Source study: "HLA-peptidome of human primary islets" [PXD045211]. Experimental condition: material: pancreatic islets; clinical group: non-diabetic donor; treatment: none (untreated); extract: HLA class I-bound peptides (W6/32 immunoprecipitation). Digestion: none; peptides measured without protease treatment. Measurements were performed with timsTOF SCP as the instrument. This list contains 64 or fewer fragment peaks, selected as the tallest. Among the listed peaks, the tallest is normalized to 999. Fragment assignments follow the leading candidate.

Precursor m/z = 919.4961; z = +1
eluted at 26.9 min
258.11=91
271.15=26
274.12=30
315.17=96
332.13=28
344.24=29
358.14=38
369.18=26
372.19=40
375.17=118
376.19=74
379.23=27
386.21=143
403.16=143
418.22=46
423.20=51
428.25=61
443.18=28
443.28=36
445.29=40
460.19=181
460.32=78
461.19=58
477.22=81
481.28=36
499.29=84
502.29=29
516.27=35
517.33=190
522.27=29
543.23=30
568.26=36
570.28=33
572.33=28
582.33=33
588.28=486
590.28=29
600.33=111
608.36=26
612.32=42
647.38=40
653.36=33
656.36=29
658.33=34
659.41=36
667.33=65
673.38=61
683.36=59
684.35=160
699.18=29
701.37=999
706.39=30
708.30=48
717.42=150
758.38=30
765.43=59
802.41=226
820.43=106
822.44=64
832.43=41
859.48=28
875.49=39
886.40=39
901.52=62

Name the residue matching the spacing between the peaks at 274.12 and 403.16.
The separation is 129.04, consistent with glutamate (E) at residue mass 129.04.

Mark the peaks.
701.37 is b_7, 588.28 is b_6, 802.41 is b_8, 517.33 is y_5, 460.19 is b_5, 717.42 is y_7, 403.16 is b_4, 375.17 is a_4, 258.11 is internal AEG, 460.32 is y_4, 428.25 is internal EGKI, 673.38 is a_7, 683.36 is b_7-H2O, 461.19 is b_5 13C, 443.28 is y_4-NH3, 570.28 is b_6-H2O, 274.12 is b_3, 332.13 is internal MAE

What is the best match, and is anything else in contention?
AMAEGKITV
P(correct): 0.99
Other possibilities: n/a

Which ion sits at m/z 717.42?
The peak at m/z 717.42 is assigned to y_7, which represents the last 7 residues (AEGKITV), charge 1+.

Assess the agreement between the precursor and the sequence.
Error +4.8 ppm vs. calculated m/z 919.4917.

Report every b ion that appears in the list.
b3, b4, b5, b6, b7 and b8.